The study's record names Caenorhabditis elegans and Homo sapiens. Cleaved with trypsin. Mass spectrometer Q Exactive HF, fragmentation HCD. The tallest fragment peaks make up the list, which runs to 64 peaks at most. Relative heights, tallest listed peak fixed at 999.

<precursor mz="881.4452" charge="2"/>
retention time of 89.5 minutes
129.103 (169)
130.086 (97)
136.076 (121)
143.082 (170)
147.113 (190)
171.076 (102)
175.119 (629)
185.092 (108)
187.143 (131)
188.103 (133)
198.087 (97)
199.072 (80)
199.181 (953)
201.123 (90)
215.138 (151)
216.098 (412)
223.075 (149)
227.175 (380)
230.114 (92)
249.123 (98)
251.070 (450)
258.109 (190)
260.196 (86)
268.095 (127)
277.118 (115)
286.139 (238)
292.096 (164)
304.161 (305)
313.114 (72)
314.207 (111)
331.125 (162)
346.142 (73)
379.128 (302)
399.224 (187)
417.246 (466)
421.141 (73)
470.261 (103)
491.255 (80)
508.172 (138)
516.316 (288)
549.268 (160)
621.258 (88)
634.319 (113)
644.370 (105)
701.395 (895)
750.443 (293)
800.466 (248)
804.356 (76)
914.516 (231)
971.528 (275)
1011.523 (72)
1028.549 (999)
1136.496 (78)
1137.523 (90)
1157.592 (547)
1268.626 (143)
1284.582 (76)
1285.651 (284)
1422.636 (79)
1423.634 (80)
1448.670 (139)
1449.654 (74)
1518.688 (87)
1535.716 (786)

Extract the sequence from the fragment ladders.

The precursor appears at m/z 881.4452 with charge 2+; its neutral mass is 1760.876 Da.

y series, C-terminal end first, starting from the mass of water plus a proton (19.018):
y1 175.119: +156.101 = R
y2 304.161: +129.042 = E
y3 417.246: +113.085 = L/I
y4 516.316: +99.070 = V
y5 644.370: +128.054 = Q
y6 701.395: +57.025 = G
y7 800.466: +99.071 = V
y8 914.516: +114.050 = N
y9 971.528: +57.012 = G
y10 1028.549: +57.021 = G
y11 1157.592: +129.043 = E
y12 1285.651: +128.059 = Q
y13 1448.670: +163.019 = M(+31.99)
y14 1535.716: +87.046 = S
How far from the last y ion to MH+? 226.17 = a mass that would fit L/I + L/I

The b ladder begins at 1.007 (a proton) and is read from the N-terminus:
b2 227.175: +226.168 = a mass that would fit L/I + L/I
b3 314.207: +87.032 = S

Putting the steps together: <226.168>SM[Dioxidation]QEGGNVGQVLER. This is not a full sequence. Any L could be I.

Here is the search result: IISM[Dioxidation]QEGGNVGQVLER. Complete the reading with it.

II accounts for the 226.168 gap (calc. 226.168).
Whole peptide: calculated 1760.873 Da, measured 1760.876.

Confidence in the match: strong
Marked peaks: 175.119 -> y1, 304.161 -> y2, 417.246 -> y3, 516.316 -> y4, 644.370 -> y5, 701.395 -> y6, 800.466 -> y7, 914.516 -> y8, 971.528 -> y9, 1028.549 -> y10, 1157.592 -> y11, 1285.651 -> y12, 1448.670 -> y13, 1535.716 -> y14, 227.175 -> b2, 314.207 -> b3, 1011.523 -> y10-NH3, 1268.626 -> y12-NH3, 634.319 -> y12-H2O^2, 1518.688 -> y14-NH3, 199.181 -> a2, 201.123 -> internal IS, 223.075 -> internal SM[Dioxidation]-CO, 230.114 -> internal QE-CO, 251.070 -> internal SM[Dioxidation], 258.109 -> internal QE, 292.096 -> internal M[Dioxidation]Q, 379.128 -> internal SM[Dioxidation]Q, 421.141 -> internal M[Dioxidation]QE, 470.261 -> internal QVLE, 508.172 -> internal SM[Dioxidation]QE